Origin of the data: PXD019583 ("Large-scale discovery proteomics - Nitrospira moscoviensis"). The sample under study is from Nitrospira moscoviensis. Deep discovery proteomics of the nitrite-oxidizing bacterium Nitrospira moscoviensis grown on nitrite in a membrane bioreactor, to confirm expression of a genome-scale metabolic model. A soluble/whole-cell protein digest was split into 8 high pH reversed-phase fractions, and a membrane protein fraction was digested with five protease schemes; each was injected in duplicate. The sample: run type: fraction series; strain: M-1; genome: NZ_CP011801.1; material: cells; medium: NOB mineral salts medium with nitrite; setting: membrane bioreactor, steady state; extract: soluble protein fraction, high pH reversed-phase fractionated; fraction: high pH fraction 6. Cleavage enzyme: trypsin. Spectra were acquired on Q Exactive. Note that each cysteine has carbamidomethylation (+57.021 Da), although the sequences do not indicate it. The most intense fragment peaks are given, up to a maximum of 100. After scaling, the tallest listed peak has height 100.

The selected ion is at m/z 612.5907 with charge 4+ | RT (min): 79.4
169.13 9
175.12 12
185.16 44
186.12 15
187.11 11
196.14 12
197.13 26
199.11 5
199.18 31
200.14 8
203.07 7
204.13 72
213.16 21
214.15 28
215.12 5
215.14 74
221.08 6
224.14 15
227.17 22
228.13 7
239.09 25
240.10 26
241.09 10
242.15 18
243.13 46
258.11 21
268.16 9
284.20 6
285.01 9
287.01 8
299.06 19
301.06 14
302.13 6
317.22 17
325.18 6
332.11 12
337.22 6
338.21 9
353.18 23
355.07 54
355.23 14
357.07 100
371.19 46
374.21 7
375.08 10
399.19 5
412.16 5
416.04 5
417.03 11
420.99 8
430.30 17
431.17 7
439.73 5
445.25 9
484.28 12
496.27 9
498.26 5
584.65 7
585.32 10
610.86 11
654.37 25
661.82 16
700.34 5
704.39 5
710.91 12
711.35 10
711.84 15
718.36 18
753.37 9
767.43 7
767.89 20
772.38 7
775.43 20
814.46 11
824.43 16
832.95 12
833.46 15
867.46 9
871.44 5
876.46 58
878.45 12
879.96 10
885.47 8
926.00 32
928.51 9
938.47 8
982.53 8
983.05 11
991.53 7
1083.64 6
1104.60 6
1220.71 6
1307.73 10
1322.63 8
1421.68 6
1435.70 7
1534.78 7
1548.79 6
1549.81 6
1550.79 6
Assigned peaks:
| m/z | ion |
|---|---|
| 204.13 | y(2) +GK |
| 317.22 | y(3) +I |
| 430.30 | y(4) +L |
| 814.46 | y(8) |
| 1083.64 | y(10) +LR |
| 1220.71 | y(11) +H |
| 610.86 | y(11)²⁺ |
| 1307.73 | y(12) +S |
| 654.37 | y(12)²⁺ |
| 710.91 | y(13)²⁺ +I |
| 775.43 | y(14)²⁺ +E |
| 832.95 | y(15)²⁺ +D |
| 876.46 | y(16)²⁺ +S |
| 584.65 | y(16)³⁺ |
| 926.00 | y(17)²⁺ +V |
| 982.53 | y(18)²⁺ +I |
| 243.13 | b(2) +IE |
| 371.19 | b(3) +Q |
| 484.28 | b(4) +L |
| 186.12 | y(2)-H2O |
| 187.11 | y(2)-NH3 |
| 824.43 | y(15)-NH3²⁺ |
| 867.46 | y(16)-H2O²⁺ |
| 353.18 | b(3)-H2O |
| 215.14 | a(2) |
| 284.20 | internal LIG |
| 302.13 | internal VSD |
| 332.11 | internal SDE |
| 355.23 | internal QLI |
| 431.17 | internal VSDE |
| 833.46 | y(15)²⁺+i |
Leading candidate: IEQLIVSDEISHLRPTADLIGK
Conf.: 0.99
Theoretical neutral mass: 2446.3431 Da | Precursor error: -3.9 ppm | Bond coverage: 15 of 21 | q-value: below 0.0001 | Protein match: Phosphoglucosamine mutase (glmM, A0A0K2GC66) | Position in protein: 136-157 | Species: Nitrospira moscoviensis | Observed mass: 2446.334 Da